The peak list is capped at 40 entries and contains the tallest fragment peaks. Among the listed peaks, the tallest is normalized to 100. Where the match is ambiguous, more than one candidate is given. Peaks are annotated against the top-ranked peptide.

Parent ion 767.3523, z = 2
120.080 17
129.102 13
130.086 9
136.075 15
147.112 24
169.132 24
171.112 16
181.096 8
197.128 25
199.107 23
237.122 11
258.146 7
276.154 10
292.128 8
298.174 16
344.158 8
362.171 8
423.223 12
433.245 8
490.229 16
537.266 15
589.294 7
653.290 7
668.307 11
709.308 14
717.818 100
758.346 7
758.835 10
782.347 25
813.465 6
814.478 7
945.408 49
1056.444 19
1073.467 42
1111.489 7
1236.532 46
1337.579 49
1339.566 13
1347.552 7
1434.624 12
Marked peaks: 147.112 is y1 | 276.154 is y2 | 423.223 is y3 | 537.266 is y4 | 668.307 is y5 | 782.347 is y6 | 945.408 is y7 | 1073.467 is y8 | 1236.532 is y9 | 1337.579 is y10 | 1434.624 is y11 | 717.818 is y11^2+ | 197.128 is b2 | 298.174 is b3 | 589.294 is b5 | 1111.489 is b9 | 129.102 is y1-18 | 130.086 is y1-17 | 258.146 is y2-18 | 1056.444 is y8-17 | 709.308 is y11-17^2+ | 169.132 is a2 | 758.346 is prec-18^2+ | 758.835 is prec-17^2+ | 171.112 is int PT-28 | 181.096 is int PT-18 | 199.107 is int PT | 292.128 is int YQ | 344.158 is int PTY-18 | 362.171 is int PTY | 490.229 is int PTYQ | 653.290 is int PTYQY | 120.080 is immonium F | 136.075 is immonium Y
Best hit: VPTYQYNMNFEK, probability 99%
Formula: C70H100N16O21S; Calculated monoisotopic mass: 1532.6970 Da; Error: -4.5 ppm; Matched intensity: 93%; Bond coverage: 11 of 11; Protein: Caspase-7 (CASP7, P55210); Measured neutral mass: 1532.690 Da

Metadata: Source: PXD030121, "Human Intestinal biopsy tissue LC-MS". Sample from Homo sapiens. Biopsy ground in liquid nitrogen, TCA/acetone precipitation, urea solubilisation, reduction/alkylation, trypsin digestion; EASY-nLC 1200 nanoflow LC, Orbitrap Exploris 480, label-free. Recorded for this sample: material: colon biopsy tissue; clinical group: severe ulcerative colitis; treatment: none (no infliximab history). The enzyme used for digestion was trypsin. Peptides were fragmented with HCD and the spectra were recorded on Orbitrap Exploris 480.